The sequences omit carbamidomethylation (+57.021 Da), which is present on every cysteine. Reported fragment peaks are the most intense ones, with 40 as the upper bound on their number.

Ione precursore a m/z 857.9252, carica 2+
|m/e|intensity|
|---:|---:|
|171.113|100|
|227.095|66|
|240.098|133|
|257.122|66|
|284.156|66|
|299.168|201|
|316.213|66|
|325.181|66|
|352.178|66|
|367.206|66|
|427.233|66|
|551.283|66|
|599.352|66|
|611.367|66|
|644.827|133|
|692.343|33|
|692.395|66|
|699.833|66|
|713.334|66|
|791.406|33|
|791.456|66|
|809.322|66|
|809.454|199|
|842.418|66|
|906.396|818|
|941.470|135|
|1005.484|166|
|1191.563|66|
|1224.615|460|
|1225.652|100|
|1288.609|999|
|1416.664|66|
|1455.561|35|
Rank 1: GLQQPSVVPEETM(+15.99)QR (90%)
Formula: C71H119N21O26S | Error: +0.2 ppm | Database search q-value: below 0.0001 | Neutral mass: 1713.836 Da | Residues the ladder does not order: G1-L2, S6-V7, P9-R15
What each peak is: 906.396 y7; 1005.484 y8; 1191.563 y10; 1288.609 y11; 1416.664 y12; 171.113 b2; 299.168 b3; 427.233 b4; 809.454 b8; 941.470 y8-CH4SO; 1224.615 y11-CH4SO; 699.833 y12-H2O++; 791.456 b8-H2O; 257.122 int(QQ)

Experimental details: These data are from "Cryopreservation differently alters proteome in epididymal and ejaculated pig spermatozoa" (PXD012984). Sample species: Sus scrofa domesticus. Experimental condition: material: spermatozoa. Digested with trypsin. Recorded on TripleTOF 5600.